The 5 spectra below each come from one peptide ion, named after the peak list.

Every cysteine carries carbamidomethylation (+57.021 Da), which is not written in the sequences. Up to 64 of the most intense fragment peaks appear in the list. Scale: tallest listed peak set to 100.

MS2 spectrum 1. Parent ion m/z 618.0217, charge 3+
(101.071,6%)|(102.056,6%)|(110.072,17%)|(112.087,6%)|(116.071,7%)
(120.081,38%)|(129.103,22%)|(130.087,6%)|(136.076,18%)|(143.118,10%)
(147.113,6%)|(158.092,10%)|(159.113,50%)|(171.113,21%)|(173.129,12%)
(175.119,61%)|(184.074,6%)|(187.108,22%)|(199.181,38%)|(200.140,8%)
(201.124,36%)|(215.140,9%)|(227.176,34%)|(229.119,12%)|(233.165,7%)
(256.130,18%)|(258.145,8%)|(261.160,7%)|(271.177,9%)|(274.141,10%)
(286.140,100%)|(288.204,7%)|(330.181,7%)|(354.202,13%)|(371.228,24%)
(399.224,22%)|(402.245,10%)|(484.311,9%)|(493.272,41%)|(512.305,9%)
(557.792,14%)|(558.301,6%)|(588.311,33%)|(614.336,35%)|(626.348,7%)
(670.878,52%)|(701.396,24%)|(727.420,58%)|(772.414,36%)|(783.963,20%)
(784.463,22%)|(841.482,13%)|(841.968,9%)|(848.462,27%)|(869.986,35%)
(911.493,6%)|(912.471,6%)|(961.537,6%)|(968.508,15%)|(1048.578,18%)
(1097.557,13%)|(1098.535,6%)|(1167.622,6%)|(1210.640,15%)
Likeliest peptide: LGDILILQ(+0.98)GRPCQVIR
Est. probability: 99%
Could also be: none close
Assignments:
(101.071,6%) <Q immonium>|(102.056,6%) <unassigned>|(110.072,17%) <unassigned>|(112.087,6%) <R-NH3 immonium>|(116.071,7%) <unassigned>
(120.081,38%) <unassigned>|(129.103,22%) <unassigned>|(130.087,6%) <unassigned>|(136.076,18%) <unassigned>|(143.118,10%) <a2>
(147.113,6%) <unassigned>|(158.092,10%) <y1-NH3>|(159.113,50%) <unassigned>|(171.113,21%) <b2>|(173.129,12%) <unassigned>
(175.119,61%) <y1>|(184.074,6%) <unassigned>|(187.108,22%) <unassigned>|(199.181,38%) <internal-IL-CO>|(200.140,8%) <unassigned>
(201.124,36%) <internal-DI-CO>|(215.140,9%) <unassigned>|(227.176,34%) <internal-IL>|(229.119,12%) <internal-DI>|(233.165,7%) <unassigned>
(256.130,18%) <unassigned>|(258.145,8%) <a3>|(261.160,7%) <unassigned>|(271.177,9%) <y2-NH3>|(274.141,10%) <unassigned>
(286.140,100%) <b3>|(288.204,7%) <y2>|(330.181,7%) <unassigned>|(354.202,13%) <unassigned>|(371.228,24%) <a4>
(399.224,22%) <b4>|(402.245,10%) <unassigned>|(484.311,9%) <a5>|(493.272,41%) <y8(2+)>|(512.305,9%) <b5>
(557.792,14%) <y9(2+)>|(558.301,6%) <unassigned>|(588.311,33%) <unassigned>|(614.336,35%) <y10(2+)>|(626.348,7%) <unassigned>
(670.878,52%) <y11(2+)>|(701.396,24%) <unassigned>|(727.420,58%) <y12(2+)>|(772.414,36%) <y6>|(783.963,20%) <y13(2+)>
(784.463,22%) <y13(2+) 13C>|(841.482,13%) <y14(2+)>|(841.968,9%) <unassigned>|(848.462,27%) <unassigned>|(869.986,35%) <y15(2+)>
(911.493,6%) <y7-NH3>|(912.471,6%) <unassigned>|(961.537,6%) <unassigned>|(968.508,15%) <y8-NH3>|(1048.578,18%) <unassigned>
(1097.557,13%) <y9-NH3>|(1098.535,6%) <unassigned>|(1167.622,6%) <unassigned>|(1210.640,15%) <y10-NH3>

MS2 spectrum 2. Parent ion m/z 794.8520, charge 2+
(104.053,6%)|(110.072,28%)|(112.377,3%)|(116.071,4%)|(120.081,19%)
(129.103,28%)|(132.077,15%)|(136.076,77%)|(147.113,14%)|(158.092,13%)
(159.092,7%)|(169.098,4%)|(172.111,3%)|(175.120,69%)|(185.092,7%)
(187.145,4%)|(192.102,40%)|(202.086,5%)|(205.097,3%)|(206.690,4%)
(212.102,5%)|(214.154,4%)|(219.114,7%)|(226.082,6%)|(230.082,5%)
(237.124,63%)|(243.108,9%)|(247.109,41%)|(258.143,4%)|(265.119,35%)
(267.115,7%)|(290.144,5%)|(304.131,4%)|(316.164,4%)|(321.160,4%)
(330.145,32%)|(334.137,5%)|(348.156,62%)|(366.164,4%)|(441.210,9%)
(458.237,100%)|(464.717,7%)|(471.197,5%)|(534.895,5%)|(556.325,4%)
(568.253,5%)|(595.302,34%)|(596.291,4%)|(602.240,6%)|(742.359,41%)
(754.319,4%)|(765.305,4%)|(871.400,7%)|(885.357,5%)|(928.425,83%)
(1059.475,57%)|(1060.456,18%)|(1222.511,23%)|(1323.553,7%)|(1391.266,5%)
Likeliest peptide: YTTYMGEFHPADR selected as M+1
Est. probability: 99%
Could also be: none close
Assignments:
(104.053,6%) <M immonium>|(110.072,28%) <H immonium>|(112.377,3%) <unassigned>|(116.071,4%) <unassigned>|(120.081,19%) <F immonium>
(129.103,28%) <unassigned>|(132.077,15%) <unassigned>|(136.076,77%) <Y immonium>|(147.113,14%) <unassigned>|(158.092,13%) <y1-NH3>
(159.092,7%) <unassigned>|(169.098,4%) <internal-PA>|(172.111,3%) <unassigned>|(175.120,69%) <y1>|(185.092,7%) <unassigned>
(187.145,4%) <unassigned>|(192.102,40%) <unassigned>|(202.086,5%) <unassigned>|(205.097,3%) <unassigned>|(206.690,4%) <unassigned>
(212.102,5%) <unassigned>|(214.154,4%) <unassigned>|(219.114,7%) <unassigned>|(226.082,6%) <unassigned>|(230.082,5%) <unassigned>
(237.124,63%) <a2>|(243.108,9%) <unassigned>|(247.109,41%) <b2-H2O>|(258.143,4%) <unassigned>|(265.119,35%) <b2>
(267.115,7%) <unassigned>|(290.144,5%) <y2>|(304.131,4%) <unassigned>|(316.164,4%) <unassigned>|(321.160,4%) <unassigned>
(330.145,32%) <unassigned>|(334.137,5%) <internal-GEF>|(348.156,62%) <b3-H2O>|(366.164,4%) <b3>|(441.210,9%) <y4-NH3>
(458.237,100%) <y4>|(464.717,7%) <y8(2+)>|(471.197,5%) <internal-GEFH>|(534.895,5%) <unassigned>|(556.325,4%) <unassigned>
(568.253,5%) <unassigned>|(595.302,34%) <y5>|(596.291,4%) <unassigned>|(602.240,6%) <unassigned>|(742.359,41%) <y6>
(754.319,4%) <unassigned>|(765.305,4%) <unassigned>|(871.400,7%) <y7>|(885.357,5%) <unassigned>|(928.425,83%) <y8>
(1059.475,57%) <y9>|(1060.456,18%) <unassigned>|(1222.511,23%) <y10>|(1323.553,7%) <y11>|(1391.266,5%) <unassigned>

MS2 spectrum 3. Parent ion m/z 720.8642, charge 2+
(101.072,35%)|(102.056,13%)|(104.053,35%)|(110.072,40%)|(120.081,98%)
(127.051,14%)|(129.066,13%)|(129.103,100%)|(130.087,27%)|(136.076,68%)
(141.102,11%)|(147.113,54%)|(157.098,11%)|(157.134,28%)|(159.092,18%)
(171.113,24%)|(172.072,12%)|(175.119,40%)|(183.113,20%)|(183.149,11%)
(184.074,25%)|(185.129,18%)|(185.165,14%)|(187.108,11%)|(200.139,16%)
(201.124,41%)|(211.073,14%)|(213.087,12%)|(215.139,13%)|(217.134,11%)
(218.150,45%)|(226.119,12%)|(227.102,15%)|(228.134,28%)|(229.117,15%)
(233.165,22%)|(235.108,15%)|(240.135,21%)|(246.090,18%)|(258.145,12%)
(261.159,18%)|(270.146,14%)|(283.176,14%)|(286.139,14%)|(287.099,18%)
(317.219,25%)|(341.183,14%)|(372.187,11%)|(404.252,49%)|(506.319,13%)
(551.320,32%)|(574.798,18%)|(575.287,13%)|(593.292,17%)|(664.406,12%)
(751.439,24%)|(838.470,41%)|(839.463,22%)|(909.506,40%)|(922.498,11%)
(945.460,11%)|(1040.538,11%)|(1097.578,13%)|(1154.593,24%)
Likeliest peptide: GDIGGMASSLFSVAK selected as M+1
Est. probability: 99%
Could also be: none close
Assignments:
(101.072,35%) <unassigned>|(102.056,13%) <unassigned>|(104.053,35%) <M immonium>|(110.072,40%) <unassigned>|(120.081,98%) <F immonium>
(127.051,14%) <unassigned>|(129.066,13%) <unassigned>|(129.103,100%) <y1-H2O>|(130.087,27%) <y1-NH3>|(136.076,68%) <unassigned>
(141.102,11%) <unassigned>|(147.113,54%) <y1>|(157.098,11%) <unassigned>|(157.134,28%) <unassigned>|(159.092,18%) <unassigned>
(171.113,24%) <unassigned>|(172.072,12%) <unassigned>|(175.119,40%) <unassigned>|(183.113,20%) <unassigned>|(183.149,11%) <unassigned>
(184.074,25%) <unassigned>|(185.129,18%) <unassigned>|(185.165,14%) <unassigned>|(187.108,11%) <unassigned>|(200.139,16%) <y2-H2O>
(201.124,41%) <y2-NH3>|(211.073,14%) <unassigned>|(213.087,12%) <unassigned>|(215.139,13%) <unassigned>|(217.134,11%) <unassigned>
(218.150,45%) <y2>|(226.119,12%) <unassigned>|(227.102,15%) <unassigned>|(228.134,28%) <internal-IGG>|(229.117,15%) <unassigned>
(233.165,22%) <unassigned>|(235.108,15%) <unassigned>|(240.135,21%) <unassigned>|(246.090,18%) <internal-GGM>|(258.145,12%) <a3>
(261.159,18%) <unassigned>|(270.146,14%) <unassigned>|(283.176,14%) <unassigned>|(286.139,14%) <b3>|(287.099,18%) <unassigned>
(317.219,25%) <y3>|(341.183,14%) <unassigned>|(372.187,11%) <unassigned>|(404.252,49%) <y4>|(506.319,13%) <unassigned>
(551.320,32%) <y5>|(574.798,18%) <unassigned>|(575.287,13%) <unassigned>|(593.292,17%) <unassigned>|(664.406,12%) <y6>
(751.439,24%) <y7>|(838.470,41%) <y8>|(839.463,22%) <unassigned>|(909.506,40%) <y9>|(922.498,11%) <unassigned>
(945.460,11%) <unassigned>|(1040.538,11%) <y10>|(1097.578,13%) <y11>|(1154.593,24%) <y12>

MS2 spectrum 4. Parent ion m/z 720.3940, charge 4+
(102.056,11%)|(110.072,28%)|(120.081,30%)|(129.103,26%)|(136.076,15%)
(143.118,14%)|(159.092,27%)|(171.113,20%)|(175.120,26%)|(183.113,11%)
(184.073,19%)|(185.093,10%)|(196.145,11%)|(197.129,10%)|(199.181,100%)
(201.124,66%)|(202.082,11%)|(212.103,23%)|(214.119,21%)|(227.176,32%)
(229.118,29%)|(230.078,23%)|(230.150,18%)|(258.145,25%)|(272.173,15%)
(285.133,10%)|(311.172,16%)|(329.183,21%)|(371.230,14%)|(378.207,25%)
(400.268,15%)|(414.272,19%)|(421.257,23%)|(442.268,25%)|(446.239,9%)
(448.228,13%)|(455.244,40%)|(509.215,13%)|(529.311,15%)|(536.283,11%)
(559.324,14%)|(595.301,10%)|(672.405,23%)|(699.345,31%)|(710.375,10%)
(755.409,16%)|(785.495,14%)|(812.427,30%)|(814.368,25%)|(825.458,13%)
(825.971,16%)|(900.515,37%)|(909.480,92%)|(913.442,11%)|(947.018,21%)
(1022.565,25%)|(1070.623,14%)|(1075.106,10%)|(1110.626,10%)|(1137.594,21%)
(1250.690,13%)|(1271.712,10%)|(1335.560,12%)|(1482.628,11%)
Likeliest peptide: LINDTTAAALGWGITKLDLPGPEEKPR selected as M+2
Est. probability: 90%
Could also be: LIN(+0.98)DTTAAALGWGITKLDLPGPEEKPR selected as M+1 (prob. 10%)
Either deamidation, or the instrument picked a heavier isotope.
Assignments (top candidate):
(102.056,11%) <E immonium>|(110.072,28%) <unassigned>|(120.081,30%) <unassigned>|(129.103,26%) <unassigned>|(136.076,15%) <unassigned>
(143.118,14%) <unassigned>|(159.092,27%) <W immonium>|(171.113,20%) <unassigned>|(175.120,26%) <y1>|(183.113,11%) <unassigned>
(184.073,19%) <unassigned>|(185.093,10%) <unassigned>|(196.145,11%) <unassigned>|(197.129,10%) <unassigned>|(199.181,100%) <a2>
(201.124,66%) <unassigned>|(202.082,11%) <unassigned>|(212.103,23%) <unassigned>|(214.119,21%) <internal-AAA>|(227.176,32%) <b2>
(229.118,29%) <unassigned>|(230.078,23%) <unassigned>|(230.150,18%) <unassigned>|(258.145,25%) <unassigned>|(272.173,15%) <y2>
(285.133,10%) <unassigned>|(311.172,16%) <unassigned>|(329.183,21%) <unassigned>|(371.230,14%) <unassigned>|(378.207,25%) <y6(2+)>
(400.268,15%) <y3>|(414.272,19%) <unassigned>|(421.257,23%) <unassigned>|(442.268,25%) <unassigned>|(446.239,9%) <y8-H2O(2+)>
(448.228,13%) <unassigned>|(455.244,40%) <y8(2+)>|(509.215,13%) <unassigned>|(529.311,15%) <y4>|(536.283,11%) <unassigned>
(559.324,14%) <unassigned>|(595.301,10%) <unassigned>|(672.405,23%) <unassigned>|(699.345,31%) <unassigned>|(710.375,10%) <unassigned>
(755.409,16%) <y6>|(785.495,14%) <unassigned>|(812.427,30%) <y7>|(814.368,25%) <unassigned>|(825.458,13%) <unassigned>
(825.971,16%) <unassigned>|(900.515,37%) <unassigned>|(909.480,92%) <y8>|(913.442,11%) <unassigned>|(947.018,21%) <y17(2+)>
(1022.565,25%) <y9>|(1070.623,14%) <unassigned>|(1075.106,10%) <unassigned>|(1110.626,10%) <unassigned>|(1137.594,21%) <y10>
(1250.690,13%) <unassigned>|(1271.712,10%) <unassigned>|(1335.560,12%) <unassigned>|(1482.628,11%) <unassigned>

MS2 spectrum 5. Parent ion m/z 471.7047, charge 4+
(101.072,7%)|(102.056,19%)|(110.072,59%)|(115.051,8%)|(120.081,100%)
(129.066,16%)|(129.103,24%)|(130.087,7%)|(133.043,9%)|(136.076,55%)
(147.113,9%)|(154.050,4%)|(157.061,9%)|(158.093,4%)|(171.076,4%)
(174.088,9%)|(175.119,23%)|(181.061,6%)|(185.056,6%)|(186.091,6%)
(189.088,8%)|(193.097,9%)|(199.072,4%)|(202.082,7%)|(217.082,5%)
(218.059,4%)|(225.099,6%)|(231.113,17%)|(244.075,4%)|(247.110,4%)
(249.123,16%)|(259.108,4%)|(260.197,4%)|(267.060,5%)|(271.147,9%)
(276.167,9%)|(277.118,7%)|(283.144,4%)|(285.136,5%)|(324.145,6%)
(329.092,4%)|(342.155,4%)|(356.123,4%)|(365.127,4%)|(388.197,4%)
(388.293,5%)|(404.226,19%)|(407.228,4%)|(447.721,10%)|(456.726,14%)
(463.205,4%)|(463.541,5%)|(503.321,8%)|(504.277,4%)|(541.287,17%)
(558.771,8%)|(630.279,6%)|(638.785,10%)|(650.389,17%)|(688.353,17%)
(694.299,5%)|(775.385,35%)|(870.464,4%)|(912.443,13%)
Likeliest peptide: NSEFECGFHSFHQTR selected as M+1
Est. probability: 99%
Could also be: none close
Assignments:
(101.072,7%) <Q immonium>|(102.056,19%) <E immonium>|(110.072,59%) <H immonium>|(115.051,8%) <unassigned>|(120.081,100%) <F immonium>
(129.066,16%) <unassigned>|(129.103,24%) <unassigned>|(130.087,7%) <unassigned>|(133.043,9%) <C(cam) immonium>|(136.076,55%) <unassigned>
(147.113,9%) <unassigned>|(154.050,4%) <unassigned>|(157.061,9%) <unassigned>|(158.093,4%) <y1-NH3>|(171.076,4%) <unassigned>
(174.088,9%) <a2>|(175.119,23%) <y1>|(181.061,6%) <unassigned>|(185.056,6%) <b2-NH3>|(186.091,6%) <unassigned>
(189.088,8%) <internal-SE-CO>|(193.097,9%) <unassigned>|(199.072,4%) <internal-SE-H2O>|(202.082,7%) <b2>|(217.082,5%) <internal-SE>
(218.059,4%) <internal-CG>|(225.099,6%) <internal-HS>|(231.113,17%) <unassigned>|(244.075,4%) <unassigned>|(247.110,4%) <unassigned>
(249.123,16%) <internal-EF-CO>|(259.108,4%) <internal-EF-H2O>|(260.197,4%) <unassigned>|(267.060,5%) <unassigned>|(271.147,9%) <y4(2+)>
(276.167,9%) <y2>|(277.118,7%) <internal-EF>|(283.144,4%) <unassigned>|(285.136,5%) <internal-FH>|(324.145,6%) <unassigned>
(329.092,4%) <unassigned>|(342.155,4%) <internal-GFH>|(356.123,4%) <unassigned>|(365.127,4%) <internal-CGF>|(388.197,4%) <y6(2+)>
(388.293,5%) <unassigned>|(404.226,19%) <y3>|(407.228,4%) <unassigned>|(447.721,10%) <y7-H2O(2+)>|(456.726,14%) <y7(2+)>
(463.205,4%) <unassigned>|(463.541,5%) <unassigned>|(503.321,8%) <unassigned>|(504.277,4%) <unassigned>|(541.287,17%) <y4>
(558.771,8%) <y9(2+)>|(630.279,6%) <y10-NH3(2+)>|(638.785,10%) <y10(2+)>|(650.389,17%) <unassigned>|(688.353,17%) <y5>
(694.299,5%) <y11-H2O(2+)>|(775.385,35%) <y6>|(870.464,4%) <unassigned>|(912.443,13%) <y7>

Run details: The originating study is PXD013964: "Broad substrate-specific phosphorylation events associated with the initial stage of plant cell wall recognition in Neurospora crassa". The sample analysed here came from Neurospora crassa. Experimental condition: strain: FGSC 2489; genotype: wild type; medium: Vogel's salts, pre-grown on 2% sucrose; treatment: D-galacturonic acid + L-rhamnose; dose: 1 mM each; time: 2 minute. The digest was prepared with trypsin. Recorded on Q Exactive.